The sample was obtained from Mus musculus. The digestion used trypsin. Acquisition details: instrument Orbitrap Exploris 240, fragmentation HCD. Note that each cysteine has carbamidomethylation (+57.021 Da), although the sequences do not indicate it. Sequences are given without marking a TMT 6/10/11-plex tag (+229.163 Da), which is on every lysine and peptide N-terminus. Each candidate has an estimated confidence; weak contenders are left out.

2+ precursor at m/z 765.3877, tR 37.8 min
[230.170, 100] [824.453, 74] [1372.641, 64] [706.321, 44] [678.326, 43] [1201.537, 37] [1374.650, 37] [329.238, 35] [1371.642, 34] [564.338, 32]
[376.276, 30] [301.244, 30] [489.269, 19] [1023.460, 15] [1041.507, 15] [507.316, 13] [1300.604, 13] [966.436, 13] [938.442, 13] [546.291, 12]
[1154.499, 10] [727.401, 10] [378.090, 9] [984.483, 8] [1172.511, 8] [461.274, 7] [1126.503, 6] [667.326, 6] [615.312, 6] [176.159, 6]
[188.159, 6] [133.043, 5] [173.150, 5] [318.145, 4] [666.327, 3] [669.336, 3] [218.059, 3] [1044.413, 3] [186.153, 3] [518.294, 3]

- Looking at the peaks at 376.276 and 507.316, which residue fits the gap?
  Gap: 131.040 | Match: methionine (M) | Residue mass: 131.040

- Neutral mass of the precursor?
  Using (m/z − 1.00728) × 2, the mass is 1528.761 Da.

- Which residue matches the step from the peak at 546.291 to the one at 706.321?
  Gap of 160.030 observed, consistent with residue mass 160.031 for cysteine (C) with carbamidomethylation.

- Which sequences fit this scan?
  1. VCGCPYGMK - firm

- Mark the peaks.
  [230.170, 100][cleaved tag] [824.453, 74][y5] [1372.641, 64][n/a] [706.321, 44][b4] [678.326, 43][a4] [1201.537, 37][y8] [1374.650, 37][n/a] [329.238, 35][b1] [1371.642, 34][n/a] [564.338, 32][y3]
[376.276, 30][y1] [301.244, 30][a1] [489.269, 19][b2] [1023.460, 15][b7] [1041.507, 15][y7] [507.316, 13][y2] [1300.604, 13][n/a] [966.436, 13][b6] [938.442, 13][a6] [546.291, 12][b3]
[1154.499, 10][b8] [727.401, 10][y4] [378.090, 9][internal CGC] [984.483, 8][y6] [1172.511, 8][n/a] [461.274, 7][a2] [1126.503, 6][a8] [667.326, 6][n/a] [615.312, 6][n/a] [176.159, 6][n/a]
[188.159, 6][n/a] [133.043, 5][imm. C(cam)] [173.150, 5][n/a] [318.145, 4][internal PYG] [666.327, 3][n/a] [669.336, 3][n/a] [218.059, 3][internal CG] [1044.413, 3][n/a] [186.153, 3][n/a] [518.294, 3][a3]